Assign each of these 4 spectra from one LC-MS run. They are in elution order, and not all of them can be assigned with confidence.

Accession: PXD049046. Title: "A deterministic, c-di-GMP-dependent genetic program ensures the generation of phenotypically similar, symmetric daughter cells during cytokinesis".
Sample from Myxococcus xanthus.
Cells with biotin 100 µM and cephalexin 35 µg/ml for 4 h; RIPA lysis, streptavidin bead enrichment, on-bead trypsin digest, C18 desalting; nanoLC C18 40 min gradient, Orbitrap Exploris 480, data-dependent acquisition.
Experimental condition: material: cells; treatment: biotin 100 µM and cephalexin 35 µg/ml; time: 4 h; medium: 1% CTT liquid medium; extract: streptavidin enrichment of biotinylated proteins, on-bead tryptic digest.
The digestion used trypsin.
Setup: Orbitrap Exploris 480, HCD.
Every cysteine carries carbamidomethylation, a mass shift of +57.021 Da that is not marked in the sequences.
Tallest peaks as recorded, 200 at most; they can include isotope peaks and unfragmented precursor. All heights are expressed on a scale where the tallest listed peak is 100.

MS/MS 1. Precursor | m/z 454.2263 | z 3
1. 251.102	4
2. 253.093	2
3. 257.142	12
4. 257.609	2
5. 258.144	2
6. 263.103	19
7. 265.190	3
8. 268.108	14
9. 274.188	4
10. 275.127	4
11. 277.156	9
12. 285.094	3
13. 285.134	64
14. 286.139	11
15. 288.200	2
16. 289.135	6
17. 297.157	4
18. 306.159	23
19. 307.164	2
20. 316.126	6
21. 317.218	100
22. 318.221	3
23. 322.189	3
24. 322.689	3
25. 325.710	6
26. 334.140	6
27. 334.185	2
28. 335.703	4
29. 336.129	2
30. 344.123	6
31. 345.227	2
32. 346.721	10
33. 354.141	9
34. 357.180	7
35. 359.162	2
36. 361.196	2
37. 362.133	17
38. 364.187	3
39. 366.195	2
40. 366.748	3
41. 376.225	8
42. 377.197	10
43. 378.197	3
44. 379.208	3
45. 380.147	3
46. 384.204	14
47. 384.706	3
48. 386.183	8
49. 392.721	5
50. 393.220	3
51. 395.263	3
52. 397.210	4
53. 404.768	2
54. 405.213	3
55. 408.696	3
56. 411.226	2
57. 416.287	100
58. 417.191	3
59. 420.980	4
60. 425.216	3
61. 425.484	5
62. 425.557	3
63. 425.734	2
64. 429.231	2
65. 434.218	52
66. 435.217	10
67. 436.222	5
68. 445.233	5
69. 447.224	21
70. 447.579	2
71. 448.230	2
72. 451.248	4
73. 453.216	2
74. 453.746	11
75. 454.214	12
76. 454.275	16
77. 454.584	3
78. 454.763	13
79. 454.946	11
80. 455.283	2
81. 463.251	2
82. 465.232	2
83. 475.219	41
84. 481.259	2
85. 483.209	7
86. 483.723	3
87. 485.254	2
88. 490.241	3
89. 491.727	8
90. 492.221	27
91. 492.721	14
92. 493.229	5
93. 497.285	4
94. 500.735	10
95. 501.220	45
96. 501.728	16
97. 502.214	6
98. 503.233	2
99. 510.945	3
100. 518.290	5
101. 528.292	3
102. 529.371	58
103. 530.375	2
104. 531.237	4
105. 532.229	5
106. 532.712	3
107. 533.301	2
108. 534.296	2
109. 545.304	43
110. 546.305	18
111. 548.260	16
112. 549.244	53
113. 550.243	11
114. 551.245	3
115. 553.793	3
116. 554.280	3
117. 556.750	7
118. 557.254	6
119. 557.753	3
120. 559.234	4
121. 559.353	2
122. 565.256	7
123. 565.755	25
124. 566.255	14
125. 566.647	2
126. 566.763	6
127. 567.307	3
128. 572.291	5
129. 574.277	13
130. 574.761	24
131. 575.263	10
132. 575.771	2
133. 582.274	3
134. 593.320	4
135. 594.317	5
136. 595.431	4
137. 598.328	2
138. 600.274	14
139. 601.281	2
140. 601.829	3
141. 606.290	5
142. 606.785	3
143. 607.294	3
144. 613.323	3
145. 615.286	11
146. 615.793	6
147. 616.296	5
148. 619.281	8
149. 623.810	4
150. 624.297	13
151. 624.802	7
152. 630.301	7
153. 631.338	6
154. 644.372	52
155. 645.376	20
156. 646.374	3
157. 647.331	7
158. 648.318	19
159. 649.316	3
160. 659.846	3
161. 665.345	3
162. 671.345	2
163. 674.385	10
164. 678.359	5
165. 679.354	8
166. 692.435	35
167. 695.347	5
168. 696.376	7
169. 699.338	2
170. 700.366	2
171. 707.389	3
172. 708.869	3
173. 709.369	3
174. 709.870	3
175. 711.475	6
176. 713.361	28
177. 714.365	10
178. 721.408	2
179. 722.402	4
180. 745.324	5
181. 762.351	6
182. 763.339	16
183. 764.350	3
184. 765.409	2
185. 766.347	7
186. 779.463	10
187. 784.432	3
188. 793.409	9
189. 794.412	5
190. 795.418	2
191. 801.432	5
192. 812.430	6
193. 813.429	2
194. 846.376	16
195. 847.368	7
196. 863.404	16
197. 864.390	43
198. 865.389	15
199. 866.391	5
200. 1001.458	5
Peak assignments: 275.127 y5^2 | 289.135 y2-NH3 | 306.159 y2 | 307.164 y2 iso1 | 336.129 internal HTD-H2O | 354.141 internal HTD | 357.180 b6^2 | 377.197 y3 | 378.197 y3 iso1 | 384.204 internal VFH | 386.183 internal FHT | 417.191 y4-NH3 | 434.218 y4 | 435.217 y4 iso1 | 436.222 y4 iso2 | 485.254 internal VFHT | 492.221 y9-H2O^2 | 492.721 y9-H2O^2 iso1 | 497.285 b4 | 549.244 y5 | 550.243 y5 iso1 | 551.245 y5 iso2 | 565.755 y10-H2O^2 | 566.255 y10-H2O^2 iso1 | 574.761 y10^2 | 575.263 y10^2 iso1 | 598.328 b5 | 615.286 y11-H2O^2 | 615.793 y11-H2O^2 iso1 | 616.296 y11-H2O^2 iso2 | 624.297 y11^2 | 624.802 y11^2 iso1 | 648.318 y6 | 649.316 y6 iso1 | 695.347 b6-H2O | 713.361 b6 | 714.365 b6 iso1 | 745.324 y7-H2O | 763.339 y7 | 784.432 a7 | 812.430 b7 | 813.429 b7 iso1 | 846.376 y8-H2O | 847.368 y8-NH3 | 864.390 y8 | 865.389 y8 iso1 | 866.391 y8 iso2 | 1001.458 y9
Putative peptide: LVFHTDVN(+0.98)GAMR, 99%
Elemental formula: C59H93N17O18S
Monoisotopic mass: 1359.6605 Da
Share of listed intensity explained: 31%
Backbone bonds with an ion: 10 of 11
Protein: DNA gyrase subunit B (gyrB, Q1DFM8)
Residues: 673-684

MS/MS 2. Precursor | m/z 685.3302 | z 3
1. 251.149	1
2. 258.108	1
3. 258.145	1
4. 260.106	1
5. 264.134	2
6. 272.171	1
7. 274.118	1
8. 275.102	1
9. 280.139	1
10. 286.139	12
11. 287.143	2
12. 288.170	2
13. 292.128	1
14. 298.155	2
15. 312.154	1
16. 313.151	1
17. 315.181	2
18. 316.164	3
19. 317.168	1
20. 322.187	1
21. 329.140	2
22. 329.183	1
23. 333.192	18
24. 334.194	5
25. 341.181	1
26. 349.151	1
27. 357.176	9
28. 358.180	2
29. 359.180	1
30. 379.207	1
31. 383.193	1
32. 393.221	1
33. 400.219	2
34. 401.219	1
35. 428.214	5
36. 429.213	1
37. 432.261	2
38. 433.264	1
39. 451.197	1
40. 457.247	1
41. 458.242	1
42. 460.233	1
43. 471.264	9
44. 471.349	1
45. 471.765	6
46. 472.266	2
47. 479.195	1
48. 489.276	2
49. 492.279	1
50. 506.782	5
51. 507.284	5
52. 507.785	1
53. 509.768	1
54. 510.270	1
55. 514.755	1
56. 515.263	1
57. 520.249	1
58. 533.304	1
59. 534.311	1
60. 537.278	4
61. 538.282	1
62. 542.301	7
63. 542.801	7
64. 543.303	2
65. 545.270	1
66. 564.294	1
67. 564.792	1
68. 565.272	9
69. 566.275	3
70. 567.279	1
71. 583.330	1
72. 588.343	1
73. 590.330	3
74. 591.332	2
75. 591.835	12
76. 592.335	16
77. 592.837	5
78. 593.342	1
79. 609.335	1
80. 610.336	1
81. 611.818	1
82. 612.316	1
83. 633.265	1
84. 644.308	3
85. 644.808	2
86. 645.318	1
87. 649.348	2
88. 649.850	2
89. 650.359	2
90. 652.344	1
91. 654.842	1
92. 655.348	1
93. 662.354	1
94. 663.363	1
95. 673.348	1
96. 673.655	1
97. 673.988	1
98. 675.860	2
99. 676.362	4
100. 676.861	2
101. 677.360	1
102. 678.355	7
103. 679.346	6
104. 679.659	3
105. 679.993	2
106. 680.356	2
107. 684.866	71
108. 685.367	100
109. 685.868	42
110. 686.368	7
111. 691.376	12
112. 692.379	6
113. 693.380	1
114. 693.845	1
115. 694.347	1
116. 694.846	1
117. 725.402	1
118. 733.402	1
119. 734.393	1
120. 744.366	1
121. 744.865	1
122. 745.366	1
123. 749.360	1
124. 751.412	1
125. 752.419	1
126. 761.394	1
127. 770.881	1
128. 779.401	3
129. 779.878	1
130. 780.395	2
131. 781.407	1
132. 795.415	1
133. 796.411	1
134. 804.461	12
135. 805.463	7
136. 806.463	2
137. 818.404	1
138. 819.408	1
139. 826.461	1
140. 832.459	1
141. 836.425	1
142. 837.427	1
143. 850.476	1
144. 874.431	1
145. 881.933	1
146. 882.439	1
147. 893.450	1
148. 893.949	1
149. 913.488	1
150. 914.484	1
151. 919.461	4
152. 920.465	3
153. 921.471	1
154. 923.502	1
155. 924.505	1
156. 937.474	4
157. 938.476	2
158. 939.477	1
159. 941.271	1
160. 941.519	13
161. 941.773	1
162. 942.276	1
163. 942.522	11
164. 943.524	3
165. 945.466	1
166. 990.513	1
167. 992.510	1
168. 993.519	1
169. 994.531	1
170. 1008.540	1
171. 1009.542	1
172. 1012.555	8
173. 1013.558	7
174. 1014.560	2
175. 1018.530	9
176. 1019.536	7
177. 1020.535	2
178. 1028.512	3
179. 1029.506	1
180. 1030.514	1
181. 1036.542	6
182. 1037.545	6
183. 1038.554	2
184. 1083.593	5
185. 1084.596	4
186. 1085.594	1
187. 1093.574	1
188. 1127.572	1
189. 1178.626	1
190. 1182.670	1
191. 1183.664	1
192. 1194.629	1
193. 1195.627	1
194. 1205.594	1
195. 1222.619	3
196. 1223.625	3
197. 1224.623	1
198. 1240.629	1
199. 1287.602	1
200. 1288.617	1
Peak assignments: 264.134 a2 | 274.118 b2-H2O | 275.102 b2-NH3 | 292.128 b2 | 349.151 b3 | 457.247 y9^2 | 471.264 y5-H2O | 472.266 y5-H2O iso1 | 479.195 b4-NH3 | 489.276 y5 | 514.755 y10^2 | 564.294 y11^2 | 564.792 y11^2 iso1 | 588.343 y6 | 644.308 y12^2 | 644.808 y12^2 iso1 | 679.659 parent-NH3^3 | 679.993 parent-NH3^3 iso1 | 693.845 y13^2 | 694.347 y13^2 iso1 | 694.846 y13^2 iso2 | 725.402 y7 | 744.366 y14^2 | 744.865 y14^2 iso1 | 745.366 y14^2 iso2 | 749.360 b7-H2O | 770.881 y15-H2O^2 | 779.878 y15^2 | 826.461 y8 | 881.933 y17^2 | 882.439 y17^2 iso1 | 913.488 y9 | 914.484 y9 iso1 | 1028.512 y10 | 1029.506 y10 iso1 | 1030.514 y10 iso2 | 1127.572 y11 | 1287.602 y12
Putative peptide: QYGFATVCVN(+0.98)STHVATAAR, 90%
Elemental formula: C88H136N26O29S
Monoisotopic mass: 2052.9687 Da
Share of listed intensity explained: 8%
Backbone bonds with an ion: 13 of 18
Protein: Deoxyribose-phosphate aldolase (deoC, A0A7Y4IIG1)
Residues: 83-101

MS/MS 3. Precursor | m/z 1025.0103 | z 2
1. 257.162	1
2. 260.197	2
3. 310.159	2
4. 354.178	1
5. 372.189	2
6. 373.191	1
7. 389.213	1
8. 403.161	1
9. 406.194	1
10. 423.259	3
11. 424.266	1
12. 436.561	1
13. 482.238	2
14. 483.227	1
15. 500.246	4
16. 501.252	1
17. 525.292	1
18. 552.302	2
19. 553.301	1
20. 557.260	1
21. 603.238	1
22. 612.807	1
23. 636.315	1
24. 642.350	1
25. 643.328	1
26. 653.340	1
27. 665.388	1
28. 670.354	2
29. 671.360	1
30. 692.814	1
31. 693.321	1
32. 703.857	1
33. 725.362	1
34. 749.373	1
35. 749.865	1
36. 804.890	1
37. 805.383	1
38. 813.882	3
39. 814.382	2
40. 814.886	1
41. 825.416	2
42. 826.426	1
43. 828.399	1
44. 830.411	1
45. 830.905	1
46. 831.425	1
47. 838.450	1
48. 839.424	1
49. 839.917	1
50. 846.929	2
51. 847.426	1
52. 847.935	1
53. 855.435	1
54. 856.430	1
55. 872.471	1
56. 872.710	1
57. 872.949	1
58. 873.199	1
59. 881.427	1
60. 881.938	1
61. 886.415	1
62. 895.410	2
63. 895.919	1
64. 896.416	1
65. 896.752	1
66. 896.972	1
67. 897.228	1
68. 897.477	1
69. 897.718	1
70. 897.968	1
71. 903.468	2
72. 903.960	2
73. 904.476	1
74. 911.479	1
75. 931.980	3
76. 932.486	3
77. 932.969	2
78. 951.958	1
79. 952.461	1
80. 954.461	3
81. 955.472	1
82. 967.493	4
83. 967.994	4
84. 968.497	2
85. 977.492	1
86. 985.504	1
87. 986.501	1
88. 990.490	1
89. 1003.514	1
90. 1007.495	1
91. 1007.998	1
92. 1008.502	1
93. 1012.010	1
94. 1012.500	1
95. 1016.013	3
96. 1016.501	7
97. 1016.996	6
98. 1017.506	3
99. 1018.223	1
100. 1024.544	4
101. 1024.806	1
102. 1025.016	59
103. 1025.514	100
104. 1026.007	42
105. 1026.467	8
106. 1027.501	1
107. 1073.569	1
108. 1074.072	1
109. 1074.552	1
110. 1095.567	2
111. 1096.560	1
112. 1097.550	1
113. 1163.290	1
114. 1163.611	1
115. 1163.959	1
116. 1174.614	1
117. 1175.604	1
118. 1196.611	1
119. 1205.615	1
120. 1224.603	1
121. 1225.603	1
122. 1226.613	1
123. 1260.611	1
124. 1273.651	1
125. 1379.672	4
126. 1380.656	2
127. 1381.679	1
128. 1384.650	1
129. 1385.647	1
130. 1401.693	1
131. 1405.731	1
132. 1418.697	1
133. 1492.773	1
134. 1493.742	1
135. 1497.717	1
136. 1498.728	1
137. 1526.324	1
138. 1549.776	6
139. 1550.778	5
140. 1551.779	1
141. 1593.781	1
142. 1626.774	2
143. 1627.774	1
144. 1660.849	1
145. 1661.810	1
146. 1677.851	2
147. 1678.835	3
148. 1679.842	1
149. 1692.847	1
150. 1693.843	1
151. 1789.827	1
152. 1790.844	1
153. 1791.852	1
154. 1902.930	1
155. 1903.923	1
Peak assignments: 257.162 internal KQ | 260.197 y2 | 354.178 b4-H2O | 372.189 b4 | 373.191 b4 iso1 | 423.259 y3 | 424.266 y3 iso1 | 482.238 b5-H2O | 483.227 b5-NH3 | 500.246 b5 | 501.252 b5 iso1 | 552.302 y4 | 553.301 y4 iso1 | 557.260 b6 | 612.807 b10^2 | 665.388 y5 | 670.354 b7 | 671.360 b7 iso1 | 692.814 b11^2 | 693.321 b11^2 iso1 | 749.373 b12^2 | 804.890 b13-H2O^2 | 805.383 b13-NH3^2 | 813.882 b13^2 | 814.382 b13^2 iso1 | 814.886 b13^2 iso2 | 825.416 y6 | 826.426 y6 iso1 | 830.411 y12-H2O^2 | 839.424 y12^2 | 886.415 b14-H2O^2 | 895.410 b14^2 | 895.919 b14^2 iso1 | 896.416 b14^2 iso2 | 903.468 y13^2 | 931.980 y14^2 | 932.486 y14^2 iso1 | 951.958 b15^2 | 952.461 b15^2 iso1 | 954.461 y7 | 955.472 y7 iso1 | 967.493 y15^2 | 967.994 y15^2 iso1 | 968.497 y15^2 iso2 | 1007.495 b8-NH3 | 1008.502 b8-NH3 iso1 | 1016.013 parent-H2O^2 | 1016.501 parent-NH3^2 | 1016.996 parent-NH3^2 iso1 | 1017.506 parent-NH3^2 iso2 | 1025.016 parent^2 | 1025.514 parent^2 iso1 | 1026.007 parent^2 iso2 | 1095.567 b9 | 1196.611 a10 | 1224.603 b10 | 1225.603 b10 iso1 | 1226.613 b10 iso2 | 1379.672 y9 | 1384.650 b11 | 1385.647 b11 iso1 | 1492.773 y10 | 1497.717 b12 | 1498.728 b12 iso1 | 1549.776 y11 | 1550.778 y11 iso1 | 1551.779 y11 iso2 | 1626.774 b13 | 1627.774 b13 iso1 | 1677.851 y12 | 1789.827 b14 | 1790.844 b14 iso1 | 1791.852 b14 iso2 | 1902.930 b15 | 1903.923 b15 iso1
Putative peptide: DAGKQGLK(+226.08)AECLEYIK, 30%; none of these, 70%

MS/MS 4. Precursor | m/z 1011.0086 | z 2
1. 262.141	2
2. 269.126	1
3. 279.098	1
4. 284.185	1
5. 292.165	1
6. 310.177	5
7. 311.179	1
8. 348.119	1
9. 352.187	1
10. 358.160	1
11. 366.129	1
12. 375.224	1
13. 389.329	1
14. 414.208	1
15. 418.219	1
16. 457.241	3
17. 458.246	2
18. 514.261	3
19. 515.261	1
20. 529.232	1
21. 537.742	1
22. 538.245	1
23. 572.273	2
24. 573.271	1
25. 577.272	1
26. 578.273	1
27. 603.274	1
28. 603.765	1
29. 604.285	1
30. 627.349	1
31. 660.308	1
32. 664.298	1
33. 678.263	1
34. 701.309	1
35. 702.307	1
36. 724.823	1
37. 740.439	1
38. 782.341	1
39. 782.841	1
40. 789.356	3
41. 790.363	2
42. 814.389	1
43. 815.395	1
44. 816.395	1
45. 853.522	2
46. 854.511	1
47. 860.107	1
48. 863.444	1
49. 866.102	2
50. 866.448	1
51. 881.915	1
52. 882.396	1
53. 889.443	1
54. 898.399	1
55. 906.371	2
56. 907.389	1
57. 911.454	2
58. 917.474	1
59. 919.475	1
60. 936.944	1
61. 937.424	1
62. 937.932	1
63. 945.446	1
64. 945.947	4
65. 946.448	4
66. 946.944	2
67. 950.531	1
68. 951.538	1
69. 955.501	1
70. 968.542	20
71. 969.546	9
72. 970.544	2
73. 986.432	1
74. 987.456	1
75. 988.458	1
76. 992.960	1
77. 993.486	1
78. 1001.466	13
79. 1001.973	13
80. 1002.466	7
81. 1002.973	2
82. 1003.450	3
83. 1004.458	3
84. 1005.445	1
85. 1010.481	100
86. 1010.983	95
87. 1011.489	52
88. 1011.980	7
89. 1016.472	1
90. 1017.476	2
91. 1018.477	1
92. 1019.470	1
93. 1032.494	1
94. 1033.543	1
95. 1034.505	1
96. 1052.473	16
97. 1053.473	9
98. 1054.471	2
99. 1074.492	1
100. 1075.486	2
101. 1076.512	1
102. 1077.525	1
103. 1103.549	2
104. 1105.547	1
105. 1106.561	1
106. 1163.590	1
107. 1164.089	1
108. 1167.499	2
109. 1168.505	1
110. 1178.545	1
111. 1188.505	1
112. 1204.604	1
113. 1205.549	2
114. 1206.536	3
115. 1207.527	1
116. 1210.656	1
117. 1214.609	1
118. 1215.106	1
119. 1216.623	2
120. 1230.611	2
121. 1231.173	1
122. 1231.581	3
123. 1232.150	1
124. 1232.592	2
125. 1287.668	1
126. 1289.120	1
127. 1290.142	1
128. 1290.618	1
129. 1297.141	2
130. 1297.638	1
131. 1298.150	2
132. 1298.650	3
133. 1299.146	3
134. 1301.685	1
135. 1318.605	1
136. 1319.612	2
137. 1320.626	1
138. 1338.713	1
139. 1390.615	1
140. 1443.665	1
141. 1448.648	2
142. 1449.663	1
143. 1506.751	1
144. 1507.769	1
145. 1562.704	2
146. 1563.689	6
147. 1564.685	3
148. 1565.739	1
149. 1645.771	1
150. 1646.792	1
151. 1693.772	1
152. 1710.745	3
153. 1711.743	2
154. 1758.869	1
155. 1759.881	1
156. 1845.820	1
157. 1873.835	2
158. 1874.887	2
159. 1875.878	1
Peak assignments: 262.141 y2 | 269.126 b2-NH3 | 358.160 internal ELD | 375.224 y3 | 514.261 b4 | 515.261 b4 iso1 | 627.349 b5 | 664.298 y5 | 740.439 b6 | 814.389 b14-H2O^2 | 853.522 b7 | 898.399 y7 | 950.531 b8-H2O | 951.538 b8-H2O iso1 | 968.542 b8 | 969.546 b8 iso1 | 970.544 b8 iso2 | 1052.473 y9 | 1053.473 y9 iso1 | 1054.471 y9 iso2 | 1167.499 y10 | 1168.505 y10 iso1 | 1338.713 b12-H2O | 1506.751 y13 | 1758.869 b15 | 1759.881 b15 iso1
Putative peptide: ERIDLLLDPGSFCELDK isolated at M+1, 98%
Elemental formula: C88H142N22O30S
Monoisotopic mass: 2018.9983 Da
Share of listed intensity explained: 15%
Backbone bonds with an ion: 9 of 16